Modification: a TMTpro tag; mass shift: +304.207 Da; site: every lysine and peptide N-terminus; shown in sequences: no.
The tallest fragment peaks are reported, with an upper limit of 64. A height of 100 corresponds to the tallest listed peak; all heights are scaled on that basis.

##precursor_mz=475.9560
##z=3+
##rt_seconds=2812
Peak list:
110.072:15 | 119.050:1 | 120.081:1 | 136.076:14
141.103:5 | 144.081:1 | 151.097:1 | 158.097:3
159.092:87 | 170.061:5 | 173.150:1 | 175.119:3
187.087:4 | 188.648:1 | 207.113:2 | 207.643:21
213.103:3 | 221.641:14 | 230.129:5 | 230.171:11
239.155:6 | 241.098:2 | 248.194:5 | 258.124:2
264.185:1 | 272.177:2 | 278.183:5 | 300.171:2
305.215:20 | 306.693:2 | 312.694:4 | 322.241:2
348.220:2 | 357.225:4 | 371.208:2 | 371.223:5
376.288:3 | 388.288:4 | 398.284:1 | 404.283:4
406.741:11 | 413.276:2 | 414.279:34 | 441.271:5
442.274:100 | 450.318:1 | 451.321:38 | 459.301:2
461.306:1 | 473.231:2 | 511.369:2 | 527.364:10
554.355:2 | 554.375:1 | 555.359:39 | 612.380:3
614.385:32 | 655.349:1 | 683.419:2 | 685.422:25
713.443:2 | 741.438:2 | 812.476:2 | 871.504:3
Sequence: HLGEPHK
Assignment confidence: moderate
Labelled peaks: 110.072: immonium H, 221.641: b1(2+), 278.183: b2(2+), 305.215: intact tag, 306.693: b3(2+), 414.279: a1, 442.274: b1, 451.321: y1, 527.364: a2, 555.359: b2, 612.380: b3, 871.504: y5

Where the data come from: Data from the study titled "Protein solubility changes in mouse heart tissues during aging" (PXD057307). Taxonomy: Mus musculus. The digestion used trypsin. These are HCD spectra acquired on Q Exactive HF.